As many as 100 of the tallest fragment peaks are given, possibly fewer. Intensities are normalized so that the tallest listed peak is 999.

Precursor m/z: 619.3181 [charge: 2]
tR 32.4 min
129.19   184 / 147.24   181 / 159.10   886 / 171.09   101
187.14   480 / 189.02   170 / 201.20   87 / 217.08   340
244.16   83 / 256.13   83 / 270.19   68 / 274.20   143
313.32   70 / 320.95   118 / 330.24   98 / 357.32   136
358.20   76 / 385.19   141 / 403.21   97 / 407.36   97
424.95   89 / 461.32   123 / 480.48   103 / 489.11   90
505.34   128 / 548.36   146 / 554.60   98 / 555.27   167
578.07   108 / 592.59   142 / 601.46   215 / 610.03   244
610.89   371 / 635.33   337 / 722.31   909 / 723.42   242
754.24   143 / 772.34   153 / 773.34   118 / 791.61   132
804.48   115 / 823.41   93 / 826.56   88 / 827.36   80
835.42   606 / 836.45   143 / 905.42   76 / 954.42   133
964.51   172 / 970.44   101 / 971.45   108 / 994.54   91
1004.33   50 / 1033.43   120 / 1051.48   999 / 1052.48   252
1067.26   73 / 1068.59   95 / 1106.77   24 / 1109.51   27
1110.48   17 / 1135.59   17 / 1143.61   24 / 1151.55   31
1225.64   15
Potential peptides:
- SVSELSSSSNIK (0.99)
Modified residues: none | Chemical formula: C50H88N14O22 | Explained intensity: 56% | Bonds covered: 8 of 11 | Observed mass: 1236.622 Da | Residues whose order the peaks leave open: S1-V2, S9-I11
Fragment ions:
ion	m/z
y1-H2O	129.19
y1	147.24
a2	159.10
b2	187.14
b3-H2O	256.13
b3	274.20
y3-NH3	357.32
b4-H2O	385.19
b4	403.21
y4	461.32
y5	548.36
y6	635.33
y7	722.31
y7 isotope	723.42
y8	835.42
y8 isotope	836.45
y9	964.51
y10	1051.48
y10 isotope	1052.48

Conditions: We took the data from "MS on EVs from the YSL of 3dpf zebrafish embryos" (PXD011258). Species: Danio rerio. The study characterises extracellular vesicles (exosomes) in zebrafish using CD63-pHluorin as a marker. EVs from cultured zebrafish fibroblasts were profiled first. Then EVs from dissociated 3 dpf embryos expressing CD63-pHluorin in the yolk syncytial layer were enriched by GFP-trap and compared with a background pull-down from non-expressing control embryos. Proteolytic enzyme: trypsin. Tandem mass spectra were obtained on LTQ Orbitrap by means of HCD fragmentation. Fragment masses are of low resolution, good to about 0.5 m/z.